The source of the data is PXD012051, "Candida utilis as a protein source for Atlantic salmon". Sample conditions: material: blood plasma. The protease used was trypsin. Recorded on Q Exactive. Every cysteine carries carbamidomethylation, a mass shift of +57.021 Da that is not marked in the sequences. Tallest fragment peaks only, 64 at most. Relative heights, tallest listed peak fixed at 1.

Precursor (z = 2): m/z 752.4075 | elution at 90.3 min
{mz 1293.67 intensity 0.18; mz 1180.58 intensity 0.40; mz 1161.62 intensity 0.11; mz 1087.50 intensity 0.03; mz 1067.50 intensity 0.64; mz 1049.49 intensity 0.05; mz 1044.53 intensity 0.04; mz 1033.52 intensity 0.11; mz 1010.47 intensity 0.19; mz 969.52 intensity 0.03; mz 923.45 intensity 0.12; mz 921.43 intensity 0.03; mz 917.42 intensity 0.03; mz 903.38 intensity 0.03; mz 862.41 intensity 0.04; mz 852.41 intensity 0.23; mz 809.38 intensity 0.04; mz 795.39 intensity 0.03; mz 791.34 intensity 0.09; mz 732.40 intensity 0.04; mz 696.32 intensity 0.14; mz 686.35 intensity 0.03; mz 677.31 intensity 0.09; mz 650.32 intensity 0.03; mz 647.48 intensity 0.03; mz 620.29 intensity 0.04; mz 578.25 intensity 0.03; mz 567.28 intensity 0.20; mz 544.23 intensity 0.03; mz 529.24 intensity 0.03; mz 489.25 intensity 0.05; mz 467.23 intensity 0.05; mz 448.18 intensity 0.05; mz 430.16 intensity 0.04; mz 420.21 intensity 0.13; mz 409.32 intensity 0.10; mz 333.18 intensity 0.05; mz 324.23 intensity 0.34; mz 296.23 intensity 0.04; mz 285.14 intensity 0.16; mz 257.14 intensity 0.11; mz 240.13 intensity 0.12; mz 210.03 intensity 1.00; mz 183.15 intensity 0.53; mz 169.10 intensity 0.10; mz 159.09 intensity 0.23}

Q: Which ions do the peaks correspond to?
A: 183.15 (a2); 296.23 (a3); 324.23 (b3); 333.18 (y3); 420.21 (y4); 567.28 (y5); 696.32 (y6); 795.39 (y7); 852.41 (y8); 923.45 (y9); 1010.47 (y10); 1049.49 (y11-H2O); 1067.50 (y11); 1180.58 (y12); 1293.67 (y13)

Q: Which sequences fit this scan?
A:
1. IPLIGSAGVEFSGEK (0.99)

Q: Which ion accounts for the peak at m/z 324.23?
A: You are looking at b3 at m/z 324.23, which corresponds to the first 3 residues (IPL), charge 1+.

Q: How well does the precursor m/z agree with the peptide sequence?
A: A theoretical m/z of 752.4063 puts the error at +1.6 ppm.

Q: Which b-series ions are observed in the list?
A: b3.

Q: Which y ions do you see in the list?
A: y3, y4, y5, y6, y7, y8, y9, y10, y11, y12 and y13.